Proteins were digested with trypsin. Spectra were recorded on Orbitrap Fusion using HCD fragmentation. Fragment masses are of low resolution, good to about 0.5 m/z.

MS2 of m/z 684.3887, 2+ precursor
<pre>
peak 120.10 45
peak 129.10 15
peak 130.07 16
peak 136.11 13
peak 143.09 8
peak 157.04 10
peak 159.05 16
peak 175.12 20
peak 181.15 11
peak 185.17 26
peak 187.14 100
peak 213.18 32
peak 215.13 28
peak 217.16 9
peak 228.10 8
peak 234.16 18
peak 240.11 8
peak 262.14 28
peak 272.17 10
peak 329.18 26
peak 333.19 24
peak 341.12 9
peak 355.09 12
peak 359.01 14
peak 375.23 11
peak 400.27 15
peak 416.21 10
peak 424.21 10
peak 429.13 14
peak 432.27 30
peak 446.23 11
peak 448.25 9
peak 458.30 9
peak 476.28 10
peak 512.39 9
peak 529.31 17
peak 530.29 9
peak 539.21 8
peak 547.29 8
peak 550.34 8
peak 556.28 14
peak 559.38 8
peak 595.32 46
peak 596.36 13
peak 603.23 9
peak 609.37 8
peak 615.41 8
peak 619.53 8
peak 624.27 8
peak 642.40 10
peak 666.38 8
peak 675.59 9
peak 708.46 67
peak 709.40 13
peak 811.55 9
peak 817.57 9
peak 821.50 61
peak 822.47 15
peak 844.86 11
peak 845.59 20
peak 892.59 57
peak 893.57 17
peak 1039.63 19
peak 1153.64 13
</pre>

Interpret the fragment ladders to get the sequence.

The precursor at m/z 684.3887, charge 2+, has a neutral mass of 1366.763 Da.

y ions, from the C-terminus, starting at water plus a proton (19.018):
y1 175.12: +156.10 = R
y2 262.14: +87.02 = S
y3 375.23: +113.09 = L/I
y4 432.27: +57.04 = G
y5 595.32: +163.05 = Y
y6 708.46: +113.14 = L/I
y7 821.50: +113.04 = L/I
y8 892.59: +71.09 = A
y9 1039.63: +147.04 = F
y10 1153.64: +114.01 = N
The last y ion falls 214.13 short of MH+, which corresponds to possibly D + V, or L/I + T

b series, reading in from the N-terminus, initial value a proton (1.007):
b2 215.13: +214.12 = possibly D + V, or L/I + T
b3 329.18: +114.05 = N
b4 476.28: +147.10 = F
b5 547.29: +71.01 = A

From these steps alone: <gap 214.12>NFALLYGLSR. I and L are not distinguished.

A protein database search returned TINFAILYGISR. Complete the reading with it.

214.12 Da is TI, whose residues add up to 214.132.
Peptide mass: 1366.761 Da (calculated).

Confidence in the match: 99%
Interpreted peaks: 120.10 = F immonium | 136.11 = Y immonium | 157.04 = y1-H2O | 175.12 = y1 | 187.14 = a2 | 215.13 = b2 | 262.14 = y2 | 329.18 = b3 | 375.23 = y3 | 432.27 = y4 | 448.25 = a4 | 458.30 = b4-H2O | 476.28 = b4 | 529.31 = b5-H2O | 547.29 = b5 | 595.32 = y5 | 596.36 = y5+i | 642.40 = b6-H2O | 675.59 = precursor-H2O²⁺ | 708.46 = y6 | 709.40 = y6+i | 821.50 = y7 | 822.47 = y7+i | 892.59 = y8 | 893.57 = y8+i | 1039.63 = y9 | 1153.64 = y10